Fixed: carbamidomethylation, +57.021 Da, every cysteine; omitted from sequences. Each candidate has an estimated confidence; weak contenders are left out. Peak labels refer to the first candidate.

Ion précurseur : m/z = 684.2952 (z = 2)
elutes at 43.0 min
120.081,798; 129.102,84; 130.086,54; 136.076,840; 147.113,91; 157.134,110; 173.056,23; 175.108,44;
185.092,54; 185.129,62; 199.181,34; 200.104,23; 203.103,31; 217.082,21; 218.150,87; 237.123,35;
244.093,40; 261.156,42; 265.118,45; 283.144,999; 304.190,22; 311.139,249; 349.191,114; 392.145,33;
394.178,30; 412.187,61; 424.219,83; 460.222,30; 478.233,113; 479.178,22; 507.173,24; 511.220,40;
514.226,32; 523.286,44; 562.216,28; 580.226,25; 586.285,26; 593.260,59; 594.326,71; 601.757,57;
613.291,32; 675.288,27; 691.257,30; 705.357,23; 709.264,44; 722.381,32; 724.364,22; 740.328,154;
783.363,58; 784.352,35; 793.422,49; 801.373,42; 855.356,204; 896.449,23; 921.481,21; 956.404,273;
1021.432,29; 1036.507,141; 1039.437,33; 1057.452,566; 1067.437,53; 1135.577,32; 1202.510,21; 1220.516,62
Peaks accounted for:
- a2+, 283.144
- imm. Y, 136.076
- imm. F, 120.081
- y9+, 1057.452
- y8+, 956.404
- b2+, 311.139
- y7+, 855.356
- y6+, 740.328
- y3+, 349.191
- y4+, 478.233
- y1+, 147.113
- y2+, 218.150
- y1-H2O+, 129.102
- y10+, 1220.516
- b3+, 412.187
- y5+, 593.260
- y10-H2O++, 601.757
- y1-NH3+, 130.086
- internal-TT-H2O, 185.092
- internal-YT, 265.118
- internal-TT-CO, 175.108
- internal-YT-CO, 237.123
- y9-H2O+, 1039.437
- internal-FDE, 392.145
- internal-TT, 203.103
- b3-H2O+, 394.178
- y4-H2O+, 460.222
- precursor-H2O++, 675.288
- internal-DFDE, 507.173
- internal-TDFD, 479.178
- internal-TD, 217.082
- y10-H2O+, 1202.510
ID: FYTTDFDEMAK [secure, 99%]
Modifications: none; Chemical formula: C62H86N12O21S; Precursor mass error: +0.5 ppm; Explained intensity: 79%; Bonds covered: 10 of 10; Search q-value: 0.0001; Protein: Magnesium-protoporphyrin IX monomethyl ester [oxidative] cyclase 1 (acsF1, P72584); Position in protein: 30-40; Taxon: Synechocystis sp.; Neutral mass: 1366.576 Da

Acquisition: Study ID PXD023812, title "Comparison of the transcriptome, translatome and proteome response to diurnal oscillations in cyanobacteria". The sample analysed here came from Synechocystis sp. PCC 6803 substr. GT-I. Experimental condition: strain: PCC 6803 substrain GT-I; material: cells; medium: BG-11; setting: turbidostat photobioreactor, artificial day-night light regime, 7% CO2. Proteins were proteolysed with trypsin. Spectra were acquired by HCD fragmentation; the instrument was Q Exactive HF.